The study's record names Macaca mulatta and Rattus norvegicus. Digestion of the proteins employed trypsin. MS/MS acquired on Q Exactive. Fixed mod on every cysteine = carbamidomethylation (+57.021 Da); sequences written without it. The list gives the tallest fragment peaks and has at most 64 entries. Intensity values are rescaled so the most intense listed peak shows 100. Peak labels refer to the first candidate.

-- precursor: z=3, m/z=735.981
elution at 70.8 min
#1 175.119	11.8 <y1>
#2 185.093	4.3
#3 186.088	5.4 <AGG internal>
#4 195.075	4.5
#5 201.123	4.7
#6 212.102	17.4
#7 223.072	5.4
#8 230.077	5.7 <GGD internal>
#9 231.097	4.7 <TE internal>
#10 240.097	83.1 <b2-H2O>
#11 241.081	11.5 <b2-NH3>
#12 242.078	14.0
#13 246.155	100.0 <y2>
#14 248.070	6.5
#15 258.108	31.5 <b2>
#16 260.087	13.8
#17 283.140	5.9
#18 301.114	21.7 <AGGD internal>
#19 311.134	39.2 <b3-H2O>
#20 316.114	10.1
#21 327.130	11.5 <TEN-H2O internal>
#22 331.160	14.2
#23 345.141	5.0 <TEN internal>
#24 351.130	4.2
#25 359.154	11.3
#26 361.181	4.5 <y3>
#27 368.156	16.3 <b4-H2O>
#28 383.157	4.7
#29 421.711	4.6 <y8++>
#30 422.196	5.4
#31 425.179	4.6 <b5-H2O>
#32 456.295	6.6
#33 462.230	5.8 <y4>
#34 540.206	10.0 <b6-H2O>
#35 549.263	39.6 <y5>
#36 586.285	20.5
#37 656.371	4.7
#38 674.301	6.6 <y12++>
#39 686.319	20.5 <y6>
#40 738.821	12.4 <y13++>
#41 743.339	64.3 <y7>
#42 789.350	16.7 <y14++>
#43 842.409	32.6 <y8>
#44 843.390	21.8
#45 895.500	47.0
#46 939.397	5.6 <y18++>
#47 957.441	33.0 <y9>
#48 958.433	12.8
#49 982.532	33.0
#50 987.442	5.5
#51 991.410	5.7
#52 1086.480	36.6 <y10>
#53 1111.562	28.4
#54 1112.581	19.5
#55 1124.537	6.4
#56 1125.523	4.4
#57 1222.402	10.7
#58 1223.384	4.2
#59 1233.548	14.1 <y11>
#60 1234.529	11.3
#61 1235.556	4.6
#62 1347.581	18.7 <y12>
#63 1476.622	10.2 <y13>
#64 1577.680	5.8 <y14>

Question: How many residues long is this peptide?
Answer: 21 amino acid residues.

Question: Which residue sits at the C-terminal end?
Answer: Arginine, symbol R.

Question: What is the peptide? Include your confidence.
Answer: EQAGGDATENFEDVGHSTDAR, probability 99%

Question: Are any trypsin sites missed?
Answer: Zero.